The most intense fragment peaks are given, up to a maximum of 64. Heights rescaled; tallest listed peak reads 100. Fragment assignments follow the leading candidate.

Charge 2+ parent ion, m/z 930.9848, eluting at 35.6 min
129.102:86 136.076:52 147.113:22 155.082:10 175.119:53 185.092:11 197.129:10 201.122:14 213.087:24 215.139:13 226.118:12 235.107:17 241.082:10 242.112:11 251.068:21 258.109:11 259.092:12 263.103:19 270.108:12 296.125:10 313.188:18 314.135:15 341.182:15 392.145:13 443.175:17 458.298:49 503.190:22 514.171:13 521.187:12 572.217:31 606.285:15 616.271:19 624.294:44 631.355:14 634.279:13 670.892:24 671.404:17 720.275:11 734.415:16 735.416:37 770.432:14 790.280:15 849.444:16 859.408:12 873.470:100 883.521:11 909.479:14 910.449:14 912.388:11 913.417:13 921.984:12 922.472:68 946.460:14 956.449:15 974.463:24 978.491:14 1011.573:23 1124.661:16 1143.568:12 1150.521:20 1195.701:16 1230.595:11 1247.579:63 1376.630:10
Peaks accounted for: y1 at 175.119, y5 at 631.355, y11 2+ at 670.892, y12 2+ at 735.416, y14 2+ at 873.470, b2 at 263.103, b3 at 392.145, b4 at 521.187, b6 at 720.275, b10 at 1230.595, y6-NH3 at 770.432, y7-NH3 at 883.521, y8-NH3 at 1011.573, y9-NH3 at 1124.661, y10-NH3 at 1195.701, a2 at 235.107, p-H2O 2+ at 921.984, p-NH3 2+ at 922.472, internal QAL at 313.188
Peptide: DFEEQALQLRQNLTR
Probability: 0.99
Lower-ranked matches: none
Formula: C79H129N25O27
Explained intensity: 35%
Backbone bonds with an ion: 7 of 14
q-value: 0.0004
Source protein: Uncharacterized protein (pdam_00001018, A0A3M6T619)
Neutral mass: 1859.955 Da
Order taken from the database: Q5-A6, L7-R10, Q11-T14

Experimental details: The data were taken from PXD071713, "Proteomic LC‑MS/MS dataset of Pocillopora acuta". Sample: Pocillopora acuta. Proteins were subjected to digestion with trypsin. These are HCD spectra acquired on Q Exactive HF.